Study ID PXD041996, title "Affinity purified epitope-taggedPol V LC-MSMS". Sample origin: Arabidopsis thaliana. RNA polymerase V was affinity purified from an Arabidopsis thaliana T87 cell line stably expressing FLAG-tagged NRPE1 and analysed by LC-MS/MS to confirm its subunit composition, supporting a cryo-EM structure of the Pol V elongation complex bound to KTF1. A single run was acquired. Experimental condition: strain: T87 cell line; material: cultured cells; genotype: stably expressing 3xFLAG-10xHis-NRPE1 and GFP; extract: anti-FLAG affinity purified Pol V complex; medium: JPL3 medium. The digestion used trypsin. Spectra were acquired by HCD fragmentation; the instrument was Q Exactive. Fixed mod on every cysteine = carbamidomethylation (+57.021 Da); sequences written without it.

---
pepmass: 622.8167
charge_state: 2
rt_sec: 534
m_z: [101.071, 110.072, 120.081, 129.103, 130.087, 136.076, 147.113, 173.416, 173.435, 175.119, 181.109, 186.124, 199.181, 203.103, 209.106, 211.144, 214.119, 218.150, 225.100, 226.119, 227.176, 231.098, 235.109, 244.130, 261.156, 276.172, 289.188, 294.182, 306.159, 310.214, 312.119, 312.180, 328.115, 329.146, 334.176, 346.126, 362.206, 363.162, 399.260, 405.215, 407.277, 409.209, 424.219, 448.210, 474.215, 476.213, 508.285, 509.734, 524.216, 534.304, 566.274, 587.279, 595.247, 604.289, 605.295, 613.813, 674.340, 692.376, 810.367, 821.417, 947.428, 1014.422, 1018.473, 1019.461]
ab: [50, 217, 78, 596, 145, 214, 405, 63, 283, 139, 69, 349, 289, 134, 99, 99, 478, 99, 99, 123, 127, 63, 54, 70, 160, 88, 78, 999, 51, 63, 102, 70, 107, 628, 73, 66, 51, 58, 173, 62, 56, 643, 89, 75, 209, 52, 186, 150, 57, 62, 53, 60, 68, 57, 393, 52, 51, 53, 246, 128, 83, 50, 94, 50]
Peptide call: LIAHGEAEYNK
Confidence: very high
PTMs: none
Formula: C55H85N15O18
Calculated mass: 1243.6197 Da
Matched intensity: 32%
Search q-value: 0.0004
Precursor neutral mass: 1243.619 Da
Order taken from the database: G5-A7
Annotation:
147.113 y1
261.156 y2
424.219 y3
810.367 y7
947.428 y8
474.215 y8^2+
509.734 y9^2+
566.274 y10^2+
227.176 b2
692.376 b7
821.417 b8
129.103 y1-H2O
130.087 y1-NH3
244.130 y2-NH3
199.181 a2
613.813 precursor-H2O^2+
110.072 immonium H
136.076 immonium Y